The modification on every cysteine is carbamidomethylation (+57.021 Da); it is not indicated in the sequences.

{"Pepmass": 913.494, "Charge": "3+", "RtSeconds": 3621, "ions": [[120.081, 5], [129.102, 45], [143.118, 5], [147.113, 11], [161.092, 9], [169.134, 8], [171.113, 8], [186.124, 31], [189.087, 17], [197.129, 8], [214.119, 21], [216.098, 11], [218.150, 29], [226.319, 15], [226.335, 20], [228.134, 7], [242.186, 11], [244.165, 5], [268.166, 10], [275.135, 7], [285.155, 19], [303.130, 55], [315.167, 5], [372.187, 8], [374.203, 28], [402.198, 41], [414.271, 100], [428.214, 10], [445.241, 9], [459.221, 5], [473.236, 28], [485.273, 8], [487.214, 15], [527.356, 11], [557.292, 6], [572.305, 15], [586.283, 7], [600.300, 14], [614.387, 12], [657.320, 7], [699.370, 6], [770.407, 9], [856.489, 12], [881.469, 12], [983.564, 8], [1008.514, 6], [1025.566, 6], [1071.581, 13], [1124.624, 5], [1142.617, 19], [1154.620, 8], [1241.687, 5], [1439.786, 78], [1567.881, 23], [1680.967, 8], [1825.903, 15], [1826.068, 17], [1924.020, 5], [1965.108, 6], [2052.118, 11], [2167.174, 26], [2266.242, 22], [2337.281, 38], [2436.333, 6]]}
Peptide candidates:
1) STNVAVDSGGGLLKPTVASQNQSLPVAK (prob. 0.99)
Mods: none
Chemical formula: C117H200N34O41
Protein's organism: Rattus norvegicus
Measured neutral mass: 2737.460 Da
Order taken from the database: S1-T2, D7-S8, G9-L12, P15-T16, S19-Q20, N21-Q22, P25-V26
Peaks accounted for:
* 129.102 = y1-18
* 143.118 = internal-VA-28
* 147.113 = y1
* 161.092 = a2
* 169.134 = internal-PV-28
* 171.113 = internal-VA
* 186.124 = internal-NV-28
* 189.087 = b2
* 197.129 = internal-PV
* 214.119 = internal-NV
* 216.098 = internal-TN
* 218.150 = y2
* 228.134 = internal-GGL
* 242.186 = internal-LK
* 268.166 = internal-PVA
* 275.135 = a3
* 285.155 = internal-NVA
* 303.130 = b3
* 315.167 = internal-TNV
* 374.203 = a4
* 402.198 = b4
* 414.271 = y4
* 445.241 = a5
* 473.236 = b5
* 527.356 = y5
* 572.305 = b6
* 614.387 = y6
* 856.489 = y8
* 1071.581 = y10
* 1142.617 = y11
* 1241.687 = y12
* 1439.786 = y14
* 1567.881 = y15
* 1680.967 = y16
* 1965.108 = y20
* 2167.174 = y22
* 2266.242 = y23
* 2337.281 = y24
* 2436.333 = y25

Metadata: Derived from Rattus norvegicus. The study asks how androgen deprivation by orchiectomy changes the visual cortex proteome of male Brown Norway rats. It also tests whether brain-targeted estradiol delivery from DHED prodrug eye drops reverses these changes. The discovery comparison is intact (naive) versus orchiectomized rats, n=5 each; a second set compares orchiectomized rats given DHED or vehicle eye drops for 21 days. The sample: strain: Brown Norway; material: visual cortex; treatment: orchiectomy. For digestion, trypsin was used. Run on Orbitrap Exploris 480.